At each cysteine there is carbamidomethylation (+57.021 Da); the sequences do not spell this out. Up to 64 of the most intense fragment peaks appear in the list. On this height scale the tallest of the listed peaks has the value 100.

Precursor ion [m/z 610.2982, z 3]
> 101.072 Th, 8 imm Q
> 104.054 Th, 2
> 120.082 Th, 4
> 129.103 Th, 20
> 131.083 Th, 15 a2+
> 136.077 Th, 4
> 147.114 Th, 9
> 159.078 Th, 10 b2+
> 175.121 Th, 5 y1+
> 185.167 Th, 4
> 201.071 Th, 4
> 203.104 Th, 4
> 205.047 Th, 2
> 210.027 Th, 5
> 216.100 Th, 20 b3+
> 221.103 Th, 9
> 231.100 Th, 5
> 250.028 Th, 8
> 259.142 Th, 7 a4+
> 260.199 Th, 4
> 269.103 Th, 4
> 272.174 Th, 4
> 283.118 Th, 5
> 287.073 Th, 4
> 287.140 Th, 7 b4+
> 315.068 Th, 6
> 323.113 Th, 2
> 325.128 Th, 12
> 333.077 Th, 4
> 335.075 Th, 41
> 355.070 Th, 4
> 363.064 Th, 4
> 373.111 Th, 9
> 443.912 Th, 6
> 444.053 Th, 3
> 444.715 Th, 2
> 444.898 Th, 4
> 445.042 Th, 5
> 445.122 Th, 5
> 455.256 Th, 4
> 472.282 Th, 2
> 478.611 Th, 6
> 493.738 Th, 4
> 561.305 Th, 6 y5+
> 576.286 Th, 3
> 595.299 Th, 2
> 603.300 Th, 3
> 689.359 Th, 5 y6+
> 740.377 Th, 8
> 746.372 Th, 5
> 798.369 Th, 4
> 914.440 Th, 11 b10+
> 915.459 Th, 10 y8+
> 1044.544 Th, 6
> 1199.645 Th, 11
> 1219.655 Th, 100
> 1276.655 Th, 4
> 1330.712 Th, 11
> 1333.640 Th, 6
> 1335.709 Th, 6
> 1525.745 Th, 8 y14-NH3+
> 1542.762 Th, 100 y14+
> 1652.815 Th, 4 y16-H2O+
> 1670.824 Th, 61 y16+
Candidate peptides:
1) SAGAPSRTGEPEQEAVSR (confidence 90%)
Mods: none
Calculated mass: 1827.8711 Da
Error: +0.9 ppm
Cleavages seen: 7 of 17
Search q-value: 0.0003
Source protein: Isoform 2 of Drebrin-like protein (Dbnl, Q62418-2)
Protein positions: 230-247
Organism: Mus musculus
Neutral mass: 1827.873 Da
Stretches of unproven order: S1-A2, P5-E10, P11-E12, E14-S17

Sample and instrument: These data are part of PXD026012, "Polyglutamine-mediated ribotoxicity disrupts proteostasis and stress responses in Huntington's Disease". The study's record names Homo sapiens and Mus musculus. The proteins underwent trypsin digestion. Processing: isotope clusters collapsed and converted to charge 1; other peaks left as measured.